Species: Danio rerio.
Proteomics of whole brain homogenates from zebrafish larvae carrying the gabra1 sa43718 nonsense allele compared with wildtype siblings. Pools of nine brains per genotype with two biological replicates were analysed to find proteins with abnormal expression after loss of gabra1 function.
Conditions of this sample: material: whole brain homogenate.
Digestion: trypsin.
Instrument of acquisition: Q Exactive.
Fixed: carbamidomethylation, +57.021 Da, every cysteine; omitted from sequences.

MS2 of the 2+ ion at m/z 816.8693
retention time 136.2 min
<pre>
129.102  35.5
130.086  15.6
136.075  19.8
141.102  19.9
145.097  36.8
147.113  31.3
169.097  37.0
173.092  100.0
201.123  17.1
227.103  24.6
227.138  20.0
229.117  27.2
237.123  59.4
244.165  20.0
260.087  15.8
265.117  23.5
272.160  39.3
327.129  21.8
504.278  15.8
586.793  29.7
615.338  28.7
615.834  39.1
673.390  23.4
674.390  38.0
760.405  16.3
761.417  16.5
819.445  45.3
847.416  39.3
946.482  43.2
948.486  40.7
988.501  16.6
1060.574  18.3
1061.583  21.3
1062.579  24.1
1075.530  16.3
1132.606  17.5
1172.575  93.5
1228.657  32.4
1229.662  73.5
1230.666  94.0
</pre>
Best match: DGSSNPEVDDLANATK 90%
Mods: none
Elemental formula: C65H105N19O30
Theoretical neutral mass: 1631.7275 Da
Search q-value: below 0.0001
From protein: Si:dkey-67c22.2 (sona, A0A8N7UZ56)
Position in protein: 78-93
Organism: Danio rerio
Annotation:
<pre>
129.102  35.5 <y(1)-H2O>
130.086  15.6 <y(1)-NH3>
136.075  19.8 <?>
141.102  19.9 <?>
145.097  36.8 <?>
147.113  31.3 <y(1)>
169.097  37.0 <?>
173.092  100.0 <?>
201.123  17.1 <?>
227.103  24.6 <?>
227.138  20.0 <?>
229.117  27.2 <?>
237.123  59.4 <?>
244.165  20.0 <?>
260.087  15.8 <b(3)>
265.117  23.5 <?>
272.160  39.3 <?>
327.129  21.8 <?>
504.278  15.8 <y(5)>
586.793  29.7 <y(11)++>
615.338  28.7 <?>
615.834  39.1 <?>
673.390  23.4 <?>
674.390  38.0 <?>
760.405  16.3 <?>
761.417  16.5 <?>
819.445  45.3 <?>
847.416  39.3 <y(8)>
946.482  43.2 <y(9)>
948.486  40.7 <?>
988.501  16.6 <?>
1060.574  18.3 <?>
1061.583  21.3 <?>
1062.579  24.1 <?>
1075.530  16.3 <y(10)>
1132.606  17.5 <?>
1172.575  93.5 <y(11)>
1228.657  32.4 <?>
1229.662  73.5 <?>
1230.666  94.0 <?>
</pre>